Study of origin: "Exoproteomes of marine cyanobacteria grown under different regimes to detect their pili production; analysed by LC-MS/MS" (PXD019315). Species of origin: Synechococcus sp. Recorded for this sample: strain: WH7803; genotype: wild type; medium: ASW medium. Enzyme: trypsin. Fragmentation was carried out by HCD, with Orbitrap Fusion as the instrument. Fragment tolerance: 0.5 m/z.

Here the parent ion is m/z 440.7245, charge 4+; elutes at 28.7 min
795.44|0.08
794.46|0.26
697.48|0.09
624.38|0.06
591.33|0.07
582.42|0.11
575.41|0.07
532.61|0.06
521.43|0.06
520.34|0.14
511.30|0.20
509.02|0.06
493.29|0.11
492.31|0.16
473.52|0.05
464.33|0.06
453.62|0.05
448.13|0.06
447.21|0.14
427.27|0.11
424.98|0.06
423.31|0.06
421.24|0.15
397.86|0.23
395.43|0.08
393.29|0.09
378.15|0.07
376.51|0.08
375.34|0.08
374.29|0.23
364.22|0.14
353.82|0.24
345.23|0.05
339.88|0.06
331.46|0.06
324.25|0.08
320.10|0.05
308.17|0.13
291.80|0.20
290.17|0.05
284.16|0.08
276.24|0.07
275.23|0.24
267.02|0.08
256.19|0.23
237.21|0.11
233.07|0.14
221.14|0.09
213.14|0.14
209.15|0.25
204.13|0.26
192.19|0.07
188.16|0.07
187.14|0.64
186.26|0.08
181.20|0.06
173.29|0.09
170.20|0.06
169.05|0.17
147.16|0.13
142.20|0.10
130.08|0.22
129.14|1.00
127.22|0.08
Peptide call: DVKPEHM[+15.9949]IPDAHVAGK [0.99]
Modified residues: oxidation on M7
Calculated monoisotopic mass: 1758.8723 Da
Matched intensity: 51%
Labelled peaks:
y1-H2O+	129.14
a2+	187.14
y8+	794.46
y2+	204.13
y3+	275.23
b6++	353.82
y4+	374.29
y5++	256.19
y8++	397.86
y6++	291.80
y5+	511.30
y1+	147.16
b7++	427.27
y6+	582.42
y7+	697.48
y8+ M+1	795.44
y4+ M+1	375.34
b4-NH3+	423.31